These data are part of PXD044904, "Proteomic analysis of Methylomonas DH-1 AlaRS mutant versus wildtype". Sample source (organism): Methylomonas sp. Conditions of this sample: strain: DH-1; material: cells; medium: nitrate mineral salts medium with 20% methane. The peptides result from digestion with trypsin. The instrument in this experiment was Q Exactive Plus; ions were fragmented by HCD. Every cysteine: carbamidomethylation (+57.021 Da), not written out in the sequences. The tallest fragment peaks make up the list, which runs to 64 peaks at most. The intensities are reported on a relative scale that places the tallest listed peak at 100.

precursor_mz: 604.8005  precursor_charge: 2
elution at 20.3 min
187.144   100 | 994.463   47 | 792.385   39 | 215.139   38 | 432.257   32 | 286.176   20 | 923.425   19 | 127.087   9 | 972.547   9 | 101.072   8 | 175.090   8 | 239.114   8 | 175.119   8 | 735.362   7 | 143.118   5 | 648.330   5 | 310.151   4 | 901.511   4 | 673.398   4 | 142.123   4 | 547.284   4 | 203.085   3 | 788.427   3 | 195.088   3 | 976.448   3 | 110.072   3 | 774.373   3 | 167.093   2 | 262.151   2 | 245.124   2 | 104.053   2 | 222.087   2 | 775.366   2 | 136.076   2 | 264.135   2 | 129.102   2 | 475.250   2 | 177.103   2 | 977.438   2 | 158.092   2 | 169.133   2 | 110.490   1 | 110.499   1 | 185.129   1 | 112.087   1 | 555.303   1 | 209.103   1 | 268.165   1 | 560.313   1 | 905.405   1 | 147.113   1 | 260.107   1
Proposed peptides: {"TIAMGSTDGLSR": "99%"}
PTMs: none
Calculated monoisotopic mass: 1207.5867 Da
Matched intensity: 80%
Bond coverage: 9 of 11
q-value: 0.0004
Residues the ladder does not order: T1-I2, G9-L10
Marked peaks: a2 = 187.144, y10 = 994.463, y8 = 792.385, b2 = 215.139, y4 = 432.257, b3 = 286.176, y9 = 923.425, internal-AM-CO = 175.090, y1 = 175.119, y7 = 735.362, y6 = 648.330, y5 = 547.284, internal-AM = 203.085, y10-H2O = 976.448, y8-H2O = 774.373, y2 = 262.151, y2-NH3 = 245.124, imm(M) = 104.053, y8-NH3 = 775.366, y10-NH3 = 977.438, y1-NH3 = 158.092, internal-IA = 185.129, imm(R-NH3) = 112.087, b3-H2O = 268.165, internal-AMG = 260.107